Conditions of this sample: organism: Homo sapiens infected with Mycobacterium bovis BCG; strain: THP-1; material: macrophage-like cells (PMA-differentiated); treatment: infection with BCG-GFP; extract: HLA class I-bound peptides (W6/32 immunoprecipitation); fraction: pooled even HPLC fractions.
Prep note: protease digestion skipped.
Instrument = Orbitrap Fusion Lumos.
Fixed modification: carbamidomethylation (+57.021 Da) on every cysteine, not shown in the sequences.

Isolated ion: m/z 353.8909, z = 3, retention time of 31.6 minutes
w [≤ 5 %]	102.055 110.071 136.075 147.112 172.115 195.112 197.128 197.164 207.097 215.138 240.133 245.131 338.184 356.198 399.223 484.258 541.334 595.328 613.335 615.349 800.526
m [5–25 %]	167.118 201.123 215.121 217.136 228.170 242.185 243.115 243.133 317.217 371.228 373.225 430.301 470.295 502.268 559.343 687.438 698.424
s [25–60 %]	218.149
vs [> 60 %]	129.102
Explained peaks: imm(E) at 102.055, y2-NH3 at 201.123, y2 at 218.149, b2-NH3 at 243.115, y3 at 317.217, b3-NH3 at 356.198, internal LKE at 371.228, b3 at 373.225, y4 at 430.301, internal KEIV at 470.295, internal MLKE at 502.268, y5-H2O at 541.334, y5 at 559.343, b5-NH3 at 613.335, y6 at 687.438, y7 at 800.526
Potential peptides: {"KMLKEIVKA": "99%"}
PTMs: none | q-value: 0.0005 | Source protein: Probable ATP-dependent RNA helicase DDX27 (DDX27, Q96GQ7) | Position in protein: 542-550 | Measured neutral mass: 1058.651 Da | Residues whose order the peaks leave open: K1-M2, K8-A9